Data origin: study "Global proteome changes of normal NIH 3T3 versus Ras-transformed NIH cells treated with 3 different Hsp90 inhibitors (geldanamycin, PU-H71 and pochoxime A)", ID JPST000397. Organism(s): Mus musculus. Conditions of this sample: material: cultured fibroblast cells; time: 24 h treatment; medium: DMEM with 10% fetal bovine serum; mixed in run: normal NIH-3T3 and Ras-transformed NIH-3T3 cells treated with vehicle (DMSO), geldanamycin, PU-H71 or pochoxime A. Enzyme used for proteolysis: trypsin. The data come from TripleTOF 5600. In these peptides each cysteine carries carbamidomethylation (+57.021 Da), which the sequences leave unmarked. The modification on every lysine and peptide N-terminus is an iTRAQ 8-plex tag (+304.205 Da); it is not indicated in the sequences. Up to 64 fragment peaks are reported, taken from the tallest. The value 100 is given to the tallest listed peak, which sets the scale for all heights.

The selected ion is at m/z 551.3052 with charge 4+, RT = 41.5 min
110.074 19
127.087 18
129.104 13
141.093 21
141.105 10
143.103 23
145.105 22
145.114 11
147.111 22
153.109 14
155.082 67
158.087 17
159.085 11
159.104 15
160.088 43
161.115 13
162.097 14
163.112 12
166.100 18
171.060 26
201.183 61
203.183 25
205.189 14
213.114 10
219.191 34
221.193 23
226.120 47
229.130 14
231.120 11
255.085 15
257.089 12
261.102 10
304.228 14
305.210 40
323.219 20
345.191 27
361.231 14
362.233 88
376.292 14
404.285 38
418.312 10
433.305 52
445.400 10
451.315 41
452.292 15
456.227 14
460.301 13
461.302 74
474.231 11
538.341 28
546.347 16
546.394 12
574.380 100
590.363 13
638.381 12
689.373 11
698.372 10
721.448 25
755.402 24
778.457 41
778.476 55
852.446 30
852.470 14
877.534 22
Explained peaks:
m/z 305.210: cleaved tag
m/z 362.233: b1
m/z 433.305: a2
m/z 451.315: y1
m/z 461.302: b2
m/z 474.231: PGAFT internal
m/z 538.341: y2
m/z 546.394: a3
m/z 574.380: b3
m/z 698.372: y3
m/z 721.448: b4
m/z 755.402: y4
m/z 778.476: b5
m/z 852.446: y5
m/z 877.534: b6
Top candidate: GVLFGVPGAFTPGCSK - high
PTMs: only the fixed ones
Chemical formula: C87[13C]14H160N24[15N]2O26S
Monoisotopic mass: 2201.2128 Da
Cleavages seen: 11 of 15
Protein: Peroxiredoxin-5, mitochondrial (Prdx5, P99029)
Location: 83-98
Observed mass: 2201.192 Da
Residues whose order the peaks leave open: P7-T11